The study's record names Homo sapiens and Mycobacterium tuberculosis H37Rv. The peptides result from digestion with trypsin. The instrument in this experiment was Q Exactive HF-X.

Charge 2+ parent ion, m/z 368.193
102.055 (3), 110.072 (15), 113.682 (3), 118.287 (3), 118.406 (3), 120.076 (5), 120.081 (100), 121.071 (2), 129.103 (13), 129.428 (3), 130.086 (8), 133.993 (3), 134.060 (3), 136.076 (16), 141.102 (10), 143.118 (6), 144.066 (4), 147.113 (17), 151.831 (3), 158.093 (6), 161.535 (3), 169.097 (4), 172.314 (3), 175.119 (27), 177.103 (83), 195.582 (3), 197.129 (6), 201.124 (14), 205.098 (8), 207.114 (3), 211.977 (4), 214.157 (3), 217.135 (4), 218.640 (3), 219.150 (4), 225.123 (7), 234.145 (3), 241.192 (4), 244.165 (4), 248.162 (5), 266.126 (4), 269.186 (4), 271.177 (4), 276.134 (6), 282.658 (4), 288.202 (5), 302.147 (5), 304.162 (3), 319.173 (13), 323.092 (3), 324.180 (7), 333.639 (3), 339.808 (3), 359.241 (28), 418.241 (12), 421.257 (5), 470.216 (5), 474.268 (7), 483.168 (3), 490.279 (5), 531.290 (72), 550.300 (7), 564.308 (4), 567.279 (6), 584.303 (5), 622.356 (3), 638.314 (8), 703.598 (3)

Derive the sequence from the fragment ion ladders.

At charge 2+, a precursor m/z of 368.193 gives a neutral mass of 734.371 Da.

Here is the y series, read from the C-terminus and starting from water plus a proton (19.018):
y1 175.119: +156.101 = R
y2 288.202: +113.083 = L/I
y3 359.241: +71.039 = A
y4 474.268: +115.027 = D
y5 531.290: +57.022 = G
From the last y ion to the intact peptide (MH+): 204.09 = possibly F + G (order not shown)

Combined: [204.09 Da]GDALR. These steps give only the mass of each gap. Read L as L or I.

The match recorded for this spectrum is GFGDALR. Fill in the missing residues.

- GF: calculated 204.090, observed 204.09
Its calculated mass is 734.371 Da, and the precursor gives 734.371.

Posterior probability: 0.98
Annotated peaks:
120.081	imm F
158.093	y1-NH3
175.119	y1
177.103	a2
205.098	b2
271.177	y2-NH3
288.202	y2
359.241	y3
474.268	y4
531.290	y5